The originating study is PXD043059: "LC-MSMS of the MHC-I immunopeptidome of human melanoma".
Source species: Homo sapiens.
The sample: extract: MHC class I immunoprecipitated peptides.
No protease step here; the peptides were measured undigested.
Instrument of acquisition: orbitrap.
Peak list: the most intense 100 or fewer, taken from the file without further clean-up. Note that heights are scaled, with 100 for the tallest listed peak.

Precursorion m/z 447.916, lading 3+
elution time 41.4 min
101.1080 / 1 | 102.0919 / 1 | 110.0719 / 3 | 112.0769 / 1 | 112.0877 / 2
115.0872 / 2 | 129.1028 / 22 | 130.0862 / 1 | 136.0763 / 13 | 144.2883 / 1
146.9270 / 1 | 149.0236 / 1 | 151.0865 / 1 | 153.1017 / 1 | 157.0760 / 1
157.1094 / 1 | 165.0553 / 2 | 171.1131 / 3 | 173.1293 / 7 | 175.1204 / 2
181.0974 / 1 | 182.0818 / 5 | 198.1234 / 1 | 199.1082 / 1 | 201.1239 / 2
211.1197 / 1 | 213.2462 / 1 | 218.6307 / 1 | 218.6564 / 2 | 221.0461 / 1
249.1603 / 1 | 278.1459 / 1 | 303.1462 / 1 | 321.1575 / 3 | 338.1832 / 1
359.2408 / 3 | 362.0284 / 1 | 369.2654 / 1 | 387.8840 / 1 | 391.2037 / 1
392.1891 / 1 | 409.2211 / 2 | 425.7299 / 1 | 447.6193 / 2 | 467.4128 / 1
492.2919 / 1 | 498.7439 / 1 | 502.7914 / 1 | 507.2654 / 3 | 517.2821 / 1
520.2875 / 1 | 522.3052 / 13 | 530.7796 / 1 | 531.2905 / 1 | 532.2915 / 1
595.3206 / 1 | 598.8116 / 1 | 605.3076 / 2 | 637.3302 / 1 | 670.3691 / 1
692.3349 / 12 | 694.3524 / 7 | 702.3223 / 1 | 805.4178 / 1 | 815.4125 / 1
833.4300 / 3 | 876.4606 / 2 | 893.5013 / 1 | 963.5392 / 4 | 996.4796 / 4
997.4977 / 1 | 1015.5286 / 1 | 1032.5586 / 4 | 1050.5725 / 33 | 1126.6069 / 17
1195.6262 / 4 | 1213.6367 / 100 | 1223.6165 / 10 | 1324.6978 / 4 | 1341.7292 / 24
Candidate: KSLYRGDIARY (almost certain)
Calculated monoisotopic mass: 1340.7201 Da
Intensity explained: 60%
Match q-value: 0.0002
Precursor neutral mass: 1340.726 Da
Order taken from the database: none
Ion assignments: 101.11 a1+, 112.09 immonium R-NH3, 136.08 immonium Y, 173.13 internal SL-CO, 182.08 y1+, 198.12 b2-H2O+, 199.11 b2-NH3+, 201.12 internal SL, 321.16 y2-NH3+, 338.18 y2+, 409.22 y3+, 425.73 y7++, 507.27 y8++, 520.29 internal SLYR, 522.31 y4+, 598.81 y10-NH3++, 637.33 y5+, 694.35 y6+, 833.43 y7-NH3+, 1126.61 y9+, 1195.63 y10-H2O+, 1213.64 y10+, 1341.73 precursor+